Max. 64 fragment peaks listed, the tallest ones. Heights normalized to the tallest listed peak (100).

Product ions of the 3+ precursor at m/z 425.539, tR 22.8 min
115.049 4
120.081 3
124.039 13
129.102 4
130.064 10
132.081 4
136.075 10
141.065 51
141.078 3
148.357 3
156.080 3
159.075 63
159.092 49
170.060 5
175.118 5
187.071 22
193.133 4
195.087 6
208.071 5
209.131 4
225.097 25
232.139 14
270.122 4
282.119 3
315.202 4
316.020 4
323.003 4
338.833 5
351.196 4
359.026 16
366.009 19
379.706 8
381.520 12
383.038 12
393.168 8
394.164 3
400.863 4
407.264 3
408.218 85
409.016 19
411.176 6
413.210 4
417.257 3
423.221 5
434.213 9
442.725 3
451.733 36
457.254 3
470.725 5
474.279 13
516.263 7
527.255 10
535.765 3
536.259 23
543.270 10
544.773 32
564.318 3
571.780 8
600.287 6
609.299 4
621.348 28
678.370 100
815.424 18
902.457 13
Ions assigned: 120.081: imm F, 159.075: a2+, 159.092: imm W, 175.118: y1+, 187.071: b2+, 195.087: internal HG, 225.097: internal SH, 232.139: y2+, 282.119: internal SHG, 393.168: internal WSH-H2O, 408.218: y6++, 411.176: internal WSH, 442.725: y7-H2O++, 451.733: y7++, 457.254: y3-NH3+, 474.279: y3+, 535.765: y8-H2O++, 536.259: y8-NH3++, 544.773: y8++, 600.287: y9-H2O++, 609.299: y9++, 621.348: y4+, 678.370: y5+, 815.424: y6+, 902.457: y7+
Proposed sequence: GEWSHGFK[+114.0429]GR - high
Chemical formula: C56H79N19O16; Intensity explained: 65%; Cleavages seen: 9 of 9; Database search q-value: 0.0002; Source protein: Junctophilin-1 (Jph1, Q9ET80); Position in protein: 84-93; Neutral mass: 1273.595 Da; Order not shown by the fragments: none

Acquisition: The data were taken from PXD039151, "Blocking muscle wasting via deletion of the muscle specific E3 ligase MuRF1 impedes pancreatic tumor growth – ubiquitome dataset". Sample organism: Mus musculus. Experimental condition: material: tibialis anterior muscle (pooled); extract: diGly (K-ε-GG) ubiquitin remnant peptide enrichment. The peptides come from proteins digested with trypsin. Setup: Orbitrap Fusion Lumos, HCD.